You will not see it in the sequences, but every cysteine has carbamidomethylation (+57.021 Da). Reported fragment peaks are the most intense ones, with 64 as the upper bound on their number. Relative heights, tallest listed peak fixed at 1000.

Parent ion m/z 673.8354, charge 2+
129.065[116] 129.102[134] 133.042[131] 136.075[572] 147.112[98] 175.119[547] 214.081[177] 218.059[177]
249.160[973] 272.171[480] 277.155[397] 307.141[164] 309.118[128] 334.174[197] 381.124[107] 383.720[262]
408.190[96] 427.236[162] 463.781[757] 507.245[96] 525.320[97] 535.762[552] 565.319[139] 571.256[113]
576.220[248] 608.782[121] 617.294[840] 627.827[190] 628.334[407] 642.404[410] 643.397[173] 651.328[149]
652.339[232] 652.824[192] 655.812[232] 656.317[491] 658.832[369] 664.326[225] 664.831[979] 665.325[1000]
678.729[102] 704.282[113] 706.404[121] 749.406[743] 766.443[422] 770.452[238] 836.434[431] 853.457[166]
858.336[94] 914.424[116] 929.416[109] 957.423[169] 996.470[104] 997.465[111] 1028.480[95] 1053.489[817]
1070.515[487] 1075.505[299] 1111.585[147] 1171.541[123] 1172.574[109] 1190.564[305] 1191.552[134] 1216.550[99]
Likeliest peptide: LYGCSPSGPRPR
Assignment confidence: very high, 99%
Molecular formula: C57H91N19O17S; Mass error: +0.1 ppm
Marked peaks:
129.065[116] [?] 129.102[134] [?] 133.042[131] [imm. C(cam)] 136.075[572] [imm. Y] 147.112[98] [?] 175.119[547] [y1] 214.081[177] [?] 218.059[177] [internal GC]
249.160[973] [a2] 272.171[480] [y2] 277.155[397] [b2] 307.141[164] [?] 309.118[128] [?] 334.174[197] [b3] 381.124[107] [internal YGC] 383.720[262] [y7^2]
408.190[96] [?] 427.236[162] [y8^2] 463.781[757] [?] 507.245[96] [y9^2] 525.320[97] [y4] 535.762[552] [y10^2] 565.319[139] [y5-17] 571.256[113] [?]
576.220[248] [?] 608.782[121] [y11-17^2] 617.294[840] [y11^2] 627.827[190] [?] 628.334[407] [?] 642.404[410] [?] 643.397[173] [?] 651.328[149] [?]
652.339[232] [?] 652.824[192] [?] 655.812[232] [?] 656.317[491] [?] 658.832[369] [?] 664.326[225] [?] 664.831[979] [precursor-18^2] 665.325[1000] [precursor-17^2]
678.729[102] [?] 704.282[113] [?] 706.404[121] [?] 749.406[743] [y7-17] 766.443[422] [?] 770.452[238] [?] 836.434[431] [y8-17] 853.457[166] [y8]
858.336[94] [?] 914.424[116] [?] 929.416[109] [?] 957.423[169] [?] 996.470[104] [y9-17] 997.465[111] [y9-17 isotope] 1028.480[95] [?] 1053.489[817] [y10-17]
1070.515[487] [y10] 1075.505[299] [b10] 1111.585[147] [?] 1171.541[123] [?] 1172.574[109] [?] 1190.564[305] [?] 1191.552[134] [?] 1216.550[99] [y11-17]

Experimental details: The sample: run type: standard. The peptide ions were fragmented by HCD. The peptides are synthetic standards.